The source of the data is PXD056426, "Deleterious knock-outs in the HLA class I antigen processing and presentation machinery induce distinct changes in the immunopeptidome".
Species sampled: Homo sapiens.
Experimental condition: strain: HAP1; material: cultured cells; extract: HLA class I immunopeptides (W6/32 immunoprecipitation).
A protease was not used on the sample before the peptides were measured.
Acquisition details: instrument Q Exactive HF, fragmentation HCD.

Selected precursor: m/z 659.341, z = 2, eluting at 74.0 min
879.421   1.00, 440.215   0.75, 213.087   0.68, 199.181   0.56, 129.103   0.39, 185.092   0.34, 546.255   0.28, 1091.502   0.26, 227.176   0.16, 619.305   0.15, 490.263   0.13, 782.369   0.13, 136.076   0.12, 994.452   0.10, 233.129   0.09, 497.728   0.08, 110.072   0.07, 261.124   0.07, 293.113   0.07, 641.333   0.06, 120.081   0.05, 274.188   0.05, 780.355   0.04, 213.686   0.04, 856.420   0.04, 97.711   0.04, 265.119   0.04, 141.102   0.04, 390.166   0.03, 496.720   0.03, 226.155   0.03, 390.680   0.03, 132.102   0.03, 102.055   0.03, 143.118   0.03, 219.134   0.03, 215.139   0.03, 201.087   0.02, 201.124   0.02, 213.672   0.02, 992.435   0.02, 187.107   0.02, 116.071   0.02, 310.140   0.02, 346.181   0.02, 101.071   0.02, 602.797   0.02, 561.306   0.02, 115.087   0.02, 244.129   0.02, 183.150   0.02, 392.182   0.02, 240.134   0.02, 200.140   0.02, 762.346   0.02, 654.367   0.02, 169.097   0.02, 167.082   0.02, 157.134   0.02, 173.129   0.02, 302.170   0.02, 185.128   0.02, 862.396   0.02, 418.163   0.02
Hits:
1) LLPDPYESERV (secure, 99%)
Formula: C59H92N14O20
Theoretical neutral mass: 1316.6612 Da
Share of listed intensity explained: 79%
Bond coverage: 8 of 10
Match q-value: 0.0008
Species: Homo sapiens
Measured neutral mass: 1316.667 Da
Explained peaks:
| m/z | ion |
|---|---|
| 102.055 | E immonium |
| 136.076 | Y immonium |
| 185.092 | internal PD-CO |
| 199.181 | a2 |
| 213.087 | internal PD |
| 227.176 | b2 |
| 233.129 | internal PY-CO |
| 261.124 | internal PY |
| 265.119 | internal YE-CO |
| 274.188 | y2 |
| 293.113 | internal YE |
| 310.140 | internal PDP |
| 390.166 | internal PYE |
| 440.215 | y7++ |
| 490.263 | y4 |
| 497.728 | y8++ |
| 546.255 | y9++ |
| 602.797 | y10++ |
| 619.305 | y5 |
| 762.346 | internal PYESER |
| 782.369 | y6 |
| 862.396 | y7-NH3 |
| 879.421 | y7 |
| 994.452 | y8 |
| 1091.502 | y9 |